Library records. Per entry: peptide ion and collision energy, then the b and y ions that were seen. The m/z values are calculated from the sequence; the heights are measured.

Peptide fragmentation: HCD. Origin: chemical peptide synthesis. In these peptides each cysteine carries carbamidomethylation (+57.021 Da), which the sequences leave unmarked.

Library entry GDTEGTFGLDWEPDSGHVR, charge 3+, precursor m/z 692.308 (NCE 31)
* 173.056[4%] b2+
* 175.119[11%] y1+
* 274.103[9%] b3+
* 274.187[3%] y2+
* 278.154[2%] y5++
* 384.193[22%] y7++
* 403.146[2%] b4+
* 411.246[2%] y3+
* 468.268[3%] y4+
* 541.754[1%] y9++
* 555.300[29%] y5+
* 561.215[1%] b6+
* 599.268[1%] y10++
* 670.327[9%] y6+
* 684.321[3%] y12++
* 757.855[3%] y13++
* 767.379[100%] y7+
* 808.379[2%] y14++
* 836.889[2%] y15++
* 896.422[18%] y8+
* 1082.501[16%] y9+
* 1179.495[1%] b11+
* 1197.528[13%] y10+
* 1310.612[3%] y11+
* 1367.634[4%] y12+

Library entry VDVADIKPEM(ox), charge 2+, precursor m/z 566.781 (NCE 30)
* 166.053[8%] y1+
* 215.103[87%] b2+
* 295.096[2%] y2+
* 314.171[44%] b3+
* 385.208[7%] b4+
* 392.149[100%] y3+
* 459.734[6%] y8++
* 500.235[9%] b5+
* 517.247[1%] y9++
* 520.244[36%] y4+
* 613.319[2%] b6+
* 633.328[46%] y5+
* 748.355[76%] y6+
* 819.392[93%] y7+
* 918.460[30%] y8+
* 967.509[1%] b9+
* 1033.487[21%] y9+

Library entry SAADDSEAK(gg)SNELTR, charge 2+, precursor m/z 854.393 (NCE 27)
* 159.076[20%] b2+
* 175.119[10%] y1+
* 230.114[12%] b3+
* 276.167[20%] y2+
* 345.140[10%] b4+
* 389.251[16%] y3+
* 460.167[18%] b5+
* 516.775[3%] y8++
* 518.293[11%] y4+
* 547.199[8%] b6+
* 624.813[9%] y10++
* 632.336[20%] y5+
* 676.242[10%] b7+
* 682.326[17%] y11++
* 719.368[100%] y6+
* 739.840[24%] y12++
* 747.279[11%] b8+
* 775.358[46%] y13++
* 810.877[6%] y14++
* 961.506[62%] y7+
* 989.417[28%] b9+
* 1032.543[69%] y8+
* 1076.449[5%] b10+
* 1161.586[31%] y9+
* 1190.492[2%] b11+
* 1248.618[38%] y10+
* 1319.535[6%] b12+
* 1363.645[17%] y11+
* 1432.619[5%] b13+
* 1478.672[11%] y12+
* 1533.666[4%] b14+
* 1549.709[4%] y13+

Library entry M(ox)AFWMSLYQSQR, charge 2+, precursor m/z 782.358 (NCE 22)
* 175.119[11%] y1+
* 219.080[44%] b2+
* 303.178[3%] y2+
* 366.148[85%] b3+
* 390.210[36%] y3+
* 518.268[25%] y4+
* 552.228[42%] b4+
* 599.787[4%] y9++
* 673.322[13%] y10++
* 681.331[59%] y5+
* 683.268[35%] b5+
* 770.300[6%] b6+
* 794.416[30%] y6+
* 881.448[98%] y7+
* 883.384[10%] b7+
* 1012.488[91%] y8+
* 1046.447[6%] b8+
* 1174.506[10%] b9+
* 1198.567[100%] y9+
* 1345.636[39%] y10+

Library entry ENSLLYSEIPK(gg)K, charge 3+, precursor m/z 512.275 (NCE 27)
* 147.113[3%] y1+
* 243.655[10%] y3++
* 244.093[2%] b2+
* 300.197[2%] y4++
* 331.125[2%] b3+
* 389.251[3%] y2+
* 408.235[1%] y6++
* 444.209[4%] b4+
* 486.303[100%] y3+
* 489.766[6%] y7++
* 546.308[3%] y8++
* 557.293[7%] b5+
* 599.388[14%] y4+
* 720.356[3%] b6+
* 728.430[8%] y5+
* 815.462[15%] y6+
* 936.431[3%] b8+
* 978.525[4%] y7+

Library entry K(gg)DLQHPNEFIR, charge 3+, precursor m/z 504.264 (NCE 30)
* 175.119[14%] y1+
* 288.203[3%] y2+
* 358.172[5%] b2+
* 368.690[3%] b5++
* 388.208[100%] y6++
* 435.271[8%] y3+
* 456.738[28%] y7++
* 471.256[4%] b3+
* 474.238[1%] b7++
* 520.767[6%] y8++
* 564.314[15%] y4+
* 577.309[38%] y9++
* 599.315[7%] b4+
* 634.823[72%] y10++
* 678.357[26%] y5+
* 736.374[10%] b5+
* 775.410[80%] y6+
* 912.469[17%] y7+
* 1040.527[2%] y8+

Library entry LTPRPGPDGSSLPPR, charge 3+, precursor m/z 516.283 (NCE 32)
* 175.119[4%] y1+
* 185.116[2%] y3++
* 215.139[12%] b2+
* 272.172[2%] y2+
* 369.224[14%] y3+
* 482.309[3%] y4+
* 540.278[4%] y11++
* 569.341[3%] y5+
* 618.328[2%] y12++
* 666.855[100%] y13++
* 713.394[6%] y7+
* 717.378[7%] y14++
* 1079.548[4%] y11+

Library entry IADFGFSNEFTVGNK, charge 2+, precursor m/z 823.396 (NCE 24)
* 147.113[8%] y1+
* 185.128[30%] b2+
* 261.156[10%] y2+
* 300.155[79%] b3+
* 318.177[76%] y3+
* 417.246[28%] y4+
* 447.224[16%] b4+
* 504.245[22%] b5+
* 518.293[32%] y5+
* 571.777[3%] y10++
* 600.288[5%] y11++
* 651.314[20%] b6+
* 665.362[26%] y6+
* 673.822[25%] y12++
* 731.336[16%] y13++
* 738.346[6%] b7+
* 766.854[8%] y14++
* 794.404[16%] y7+
* 852.389[3%] b8+
* 908.447[32%] y8+
* 981.431[8%] b9+
* 995.479[99%] y9+
* 1128.500[5%] b10+
* 1142.548[47%] y10+
* 1199.569[100%] y11+
* 1229.547[4%] b11+
* 1328.616[7%] b12+
* 1346.638[26%] y12+
* 1385.637[2%] b13+
* 1461.664[31%] y13+
* 1532.702[7%] y14+

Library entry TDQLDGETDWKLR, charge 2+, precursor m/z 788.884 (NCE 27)
* 175.119[14%] y1+
* 217.082[16%] b2+
* 288.203[17%] y2+
* 345.140[68%] b3+
* 416.298[15%] y3+
* 458.225[19%] b4+
* 502.762[5%] y8++
* 560.275[6%] y9++
* 573.251[26%] b5+
* 602.377[37%] y4+
* 616.817[14%] y10++
* 630.273[2%] b6+
* 680.846[70%] y11++
* 717.404[13%] y5+
* 738.360[17%] y12++
* 759.316[8%] b7+
* 818.452[39%] y6+
* 860.363[2%] b8+
* 947.495[12%] y7+
* 975.390[8%] b9+
* 1004.516[88%] y8+
* 1119.543[100%] y9+
* 1161.469[2%] b10+
* 1232.627[42%] y10+
* 1360.686[4%] y11+
* 1402.649[5%] b12+

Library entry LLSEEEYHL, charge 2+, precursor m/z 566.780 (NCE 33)
* 132.102[2%] y1+
* 227.175[32%] b2+
* 269.161[70%] y2+
* 314.207[3%] b3+
* 432.224[22%] y3+
* 501.232[2%] b8++
* 561.267[11%] y4+
* 690.309[18%] y5+
* 819.352[12%] y6+
* 906.384[100%] y7+
* 1001.457[5%] b8+
* 1019.468[16%] y8+

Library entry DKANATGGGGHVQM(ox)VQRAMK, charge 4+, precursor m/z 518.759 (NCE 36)
* 147.113[52%] y1+
* 215.108[6%] b4++
* 244.129[30%] b2+
* 278.153[29%] y2+
* 301.151[6%] b6++
* 315.166[24%] b3+
* 317.179[2%] y5++
* 349.190[4%] y3+
* 358.172[6%] b8++
* 415.218[6%] y10+++
* 429.209[27%] b4+
* 434.225[5%] y11+++
* 453.232[3%] y12+++
* 472.240[20%] y13+++
* 483.723[8%] b11++
* 491.247[23%] y14+++
* 500.246[37%] b5+
* 504.260[12%] y8++
* 505.292[10%] y4+
* 524.929[21%] y15+++
* 548.608[4%] y16+++
* 553.794[11%] y9++
* 575.281[9%] b17+++
* 598.960[14%] b18+++
* 610.302[5%] y18+++
* 622.324[13%] y10++
* 633.350[18%] y5+
* 642.641[4%] b19+++
* 650.834[5%] y11++
* 679.345[12%] y12++
* 707.856[27%] y13++
* 732.419[9%] y6+
* 736.366[100%] y14++
* 786.890[35%] y15++
* 822.409[14%] y16++
* 829.380[4%] b10+
* 879.454[6%] y7+
* 1007.513[7%] y8+

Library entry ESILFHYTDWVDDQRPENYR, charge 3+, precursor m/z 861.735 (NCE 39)
* 175.119[28%] y1+
* 217.082[31%] b2+
* 330.166[24%] b3+
* 338.182[3%] y2+
* 443.250[4%] b4+
* 452.225[14%] y3+
* 481.744[100%] y7++
* 539.257[25%] y8++
* 678.321[46%] y5+
* 739.345[44%] y11++
* 796.858[3%] y12++
* 847.382[14%] y13++
* 928.914[37%] y14++
* 962.480[15%] y7+
* 997.443[17%] y15++
* 1070.977[8%] y16++
* 1077.507[3%] y8+

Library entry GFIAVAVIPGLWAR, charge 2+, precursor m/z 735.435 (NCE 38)
* 175.119[20%] y1+
* 205.097[24%] b2+
* 246.156[3%] y2+
* 318.181[60%] b3+
* 389.218[34%] b4+
* 488.287[8%] b5+
* 545.319[3%] y4+
* 559.324[13%] b6+
* 602.341[3%] y5+
* 658.392[3%] b7+
* 699.394[95%] y6+
* 812.478[45%] y7+
* 911.546[54%] y8+
* 982.583[100%] y9+
* 1081.652[33%] y10+
* 1152.689[26%] y11+

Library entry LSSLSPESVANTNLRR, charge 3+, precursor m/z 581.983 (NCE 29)
* 175.119[4%] y1+
* 201.123[20%] b2+
* 288.155[5%] b3+
* 488.271[2%] b5+
* 515.791[8%] y9++
* 580.313[4%] y10++
* 628.839[92%] y11++
* 672.355[89%] y12++
* 728.897[26%] y13++
* 772.413[100%] y14++
* 815.929[73%] y15++